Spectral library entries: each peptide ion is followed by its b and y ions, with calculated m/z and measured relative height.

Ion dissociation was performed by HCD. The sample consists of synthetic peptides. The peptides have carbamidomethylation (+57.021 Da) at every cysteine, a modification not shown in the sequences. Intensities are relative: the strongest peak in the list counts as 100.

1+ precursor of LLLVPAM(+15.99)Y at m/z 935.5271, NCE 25
(227.175 m/z, 3) "b2"
(329.117 m/z, 7) "y2"
(340.259 m/z, 11) "b3"
(400.154 m/z, 2) "y3"
(439.328 m/z, 4) "b4"
(497.206 m/z, 100) "y4"
(596.275 m/z, 8) "y5"
(709.359 m/z, 1) "y6"
(754.453 m/z, 2) "b7"

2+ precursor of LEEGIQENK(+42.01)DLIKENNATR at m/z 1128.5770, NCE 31
(175.119 m/z, 9) "y1"
(243.134 m/z, 38) "b2"
(276.167 m/z, 10) "y2"
(347.204 m/z, 8) "y3"
(429.198 m/z, 26) "b4"
(461.247 m/z, 10) "y4"
(542.282 m/z, 11) "b5"
(575.290 m/z, 40) "y5"
(670.341 m/z, 11) "b6"
(704.332 m/z, 74) "y6"
(729.389 m/z, 9) "y12²⁺"
(832.427 m/z, 100) "y7"
(857.940 m/z, 28) "y14²⁺"
(942.992 m/z, 31) "y16²⁺"
(945.511 m/z, 37) "y8"
(1007.514 m/z, 28) "y17²⁺"
(1058.595 m/z, 42) "y9"
(1072.035 m/z, 9) "y18²⁺"
(1173.622 m/z, 64) "y10"
(1343.728 m/z, 24) "y11"
(1457.771 m/z, 47) "y12"
(1586.813 m/z, 14) "y13"
(1714.872 m/z, 14) "y14"

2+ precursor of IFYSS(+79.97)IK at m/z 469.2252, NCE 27
(147.113 m/z, 8) "y1"
(260.197 m/z, 16) "y2"
(261.160 m/z, 41) "b2"
(339.149 m/z, 2) "y5²⁺"
(412.683 m/z, 4) "y6²⁺"
(424.223 m/z, 1) "b3"
(427.195 m/z, 3) "y3"
(514.227 m/z, 9) "y4"
(677.291 m/z, 100) "y5"
(824.359 m/z, 68) "y6"

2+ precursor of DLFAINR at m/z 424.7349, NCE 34
(175.119 m/z, 23) "y1"
(229.118 m/z, 38) "b2"
(289.162 m/z, 16) "y2"
(310.679 m/z, 4) "y5²⁺"
(376.187 m/z, 6) "b3"
(402.246 m/z, 51) "y3"
(447.224 m/z, 1) "b4"
(473.283 m/z, 94) "y4"
(620.352 m/z, 100) "y5"

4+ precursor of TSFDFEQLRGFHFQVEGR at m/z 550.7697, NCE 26
(189.087 m/z, 17) "b2"
(232.140 m/z, 1) "y2"
(460.251 m/z, 3) "y4"
(534.943 m/z, 4) "y13³⁺"
(583.966 m/z, 17) "y14³⁺"
(588.310 m/z, 3) "y5"
(622.308 m/z, 34) "y15³⁺"
(671.331 m/z, 100) "y16³⁺"
(700.341 m/z, 26) "y17³⁺"
(735.378 m/z, 3) "y6"
(737.389 m/z, 1) "y12²⁺"
(801.910 m/z, 1) "y13²⁺"
(875.445 m/z, 1) "y14²⁺"
(932.958 m/z, 1) "y15²⁺"

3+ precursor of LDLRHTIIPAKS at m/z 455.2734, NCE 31
(106.050 m/z, 11) "y1"
(201.621 m/z, 9) "y4²⁺"
(229.118 m/z, 10) "b2"
(234.145 m/z, 31) "y2"
(305.182 m/z, 7) "y3"
(318.185 m/z, 13) "b5²⁺"
(368.709 m/z, 65) "b6²⁺"
(402.235 m/z, 100) "y4"
(425.251 m/z, 46) "b7²⁺"
(481.793 m/z, 40) "b8²⁺"
(498.303 m/z, 9) "b4"
(511.809 m/z, 3) "y9²⁺"
(515.319 m/z, 32) "y5"
(530.319 m/z, 12) "b9²⁺"
(565.838 m/z, 5) "b10²⁺"
(568.351 m/z, 7) "y10²⁺"
(625.864 m/z, 12) "y11²⁺"
(635.362 m/z, 16) "b5"
(736.410 m/z, 23) "b6"
(849.494 m/z, 40) "b7"
(962.578 m/z, 26) "b8"

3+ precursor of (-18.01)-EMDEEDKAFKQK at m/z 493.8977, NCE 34
(147.113 m/z, 44) "y1"
(202.137 m/z, 1) "y3²⁺"
(243.080 m/z, 60) "b2"
(275.171 m/z, 37) "y2"
(275.671 m/z, 6) "y4²⁺"
(311.190 m/z, 8) "y5²⁺"
(358.107 m/z, 32) "b3"
(375.237 m/z, 31) "y6²⁺"
(403.266 m/z, 30) "y3"
(432.751 m/z, 30) "y7²⁺"
(487.149 m/z, 5) "b4"
(497.272 m/z, 35) "y8²⁺"
(550.335 m/z, 33) "y4"
(561.793 m/z, 36) "y9²⁺"
(616.192 m/z, 2) "b5"
(619.307 m/z, 100) "y10²⁺"
(621.372 m/z, 38) "y5"
(667.290 m/z, 2) "b11²⁺"
(684.827 m/z, 4) "y11²⁺"
(749.467 m/z, 10) "y6"
(864.494 m/z, 9) "y7"
(930.351 m/z, 3) "b8"
(993.536 m/z, 5) "y8"